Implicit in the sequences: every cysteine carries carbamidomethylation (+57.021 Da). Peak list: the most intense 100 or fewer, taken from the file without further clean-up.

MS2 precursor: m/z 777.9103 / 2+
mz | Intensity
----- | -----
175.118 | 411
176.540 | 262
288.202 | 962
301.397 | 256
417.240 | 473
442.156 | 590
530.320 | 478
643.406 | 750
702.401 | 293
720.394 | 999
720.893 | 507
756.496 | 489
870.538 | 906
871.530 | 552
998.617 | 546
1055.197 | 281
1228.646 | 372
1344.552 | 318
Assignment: DPNDDKNIILEIR
Certainty: confident
Chemical formula: C66H111N19O24; Calculated monoisotopic mass: 1553.8049 Da; Error: +0.7 ppm; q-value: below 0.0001; Species: Streptococcus pneumoniae; Neutral mass: 1553.806 Da
Assigned peaks: 175.118 y1; 288.202 y2; 417.240 y3; 442.156 b4; 530.320 y4; 643.406 y5; 720.394 y12^2+; 720.893 y12^2+ isotope; 756.496 y6; 870.538 y7; 998.617 y8

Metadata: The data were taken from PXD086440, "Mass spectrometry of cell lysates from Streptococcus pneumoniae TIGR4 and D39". Species listed for the study: Streptococcus pneumoniae TIGR4 and Streptococcus pneumoniae D39. Experimental condition: strain: D39; genotype: wild type; material: cell lysate; extract: size-exclusion fractions 4-5, >10 kDa, SDS-PAGE band. Enzymatic digestion was performed using trypsin. The instrument in this experiment was Q Exactive HF.